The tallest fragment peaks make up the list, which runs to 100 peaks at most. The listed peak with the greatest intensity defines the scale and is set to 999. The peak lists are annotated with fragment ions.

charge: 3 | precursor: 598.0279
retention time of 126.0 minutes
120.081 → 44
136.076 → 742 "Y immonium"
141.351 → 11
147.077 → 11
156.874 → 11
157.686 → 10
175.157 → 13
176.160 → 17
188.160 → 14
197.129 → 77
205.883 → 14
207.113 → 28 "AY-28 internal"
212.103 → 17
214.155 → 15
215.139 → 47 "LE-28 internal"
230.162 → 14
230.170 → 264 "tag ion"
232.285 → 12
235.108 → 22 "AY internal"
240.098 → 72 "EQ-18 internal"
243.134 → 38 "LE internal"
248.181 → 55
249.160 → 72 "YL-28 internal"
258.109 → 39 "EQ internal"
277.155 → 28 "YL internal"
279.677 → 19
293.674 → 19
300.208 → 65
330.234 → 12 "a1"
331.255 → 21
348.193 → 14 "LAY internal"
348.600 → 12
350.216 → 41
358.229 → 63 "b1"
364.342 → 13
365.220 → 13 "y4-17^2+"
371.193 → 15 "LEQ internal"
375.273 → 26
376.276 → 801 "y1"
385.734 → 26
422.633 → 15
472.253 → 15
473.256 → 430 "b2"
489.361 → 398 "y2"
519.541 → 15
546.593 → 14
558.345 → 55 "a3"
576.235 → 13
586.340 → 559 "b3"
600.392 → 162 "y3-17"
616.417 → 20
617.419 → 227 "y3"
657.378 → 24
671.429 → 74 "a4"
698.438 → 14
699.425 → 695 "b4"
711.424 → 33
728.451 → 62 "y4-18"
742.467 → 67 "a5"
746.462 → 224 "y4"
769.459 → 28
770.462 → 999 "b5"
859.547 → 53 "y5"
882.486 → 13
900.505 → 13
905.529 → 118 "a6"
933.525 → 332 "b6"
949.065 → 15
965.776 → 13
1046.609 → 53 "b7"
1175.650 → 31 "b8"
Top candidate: [TMT6plex]-QDLLAYLEQIK[TMT6plex] (high, 99%)
Modified residues: a TMT 6/10/11-plex tag on the N-terminus and a TMT 6/10/11-plex tag on K11
Calculated monoisotopic mass: 1791.0548 Da
Mass error: +4.0 ppm
Matched intensity: 89%
Backbone bonds with an ion: 10 of 10
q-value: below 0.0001
Protein: Catenin alpha-3 (Ctnna3, Q65CL1)
Protein positions: 763-773
Precursor neutral mass: 1791.062 Da

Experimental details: Species: Mus musculus. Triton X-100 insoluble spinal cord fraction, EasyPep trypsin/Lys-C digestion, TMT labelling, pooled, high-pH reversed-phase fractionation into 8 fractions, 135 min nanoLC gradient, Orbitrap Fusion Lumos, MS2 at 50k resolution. Experimental condition: material: spinal cord, Triton X-100 insoluble fraction; extract: 0.5% Triton X-100 insoluble fraction. The proteins had been digested by trypsin. MS used: Orbitrap Fusion Lumos.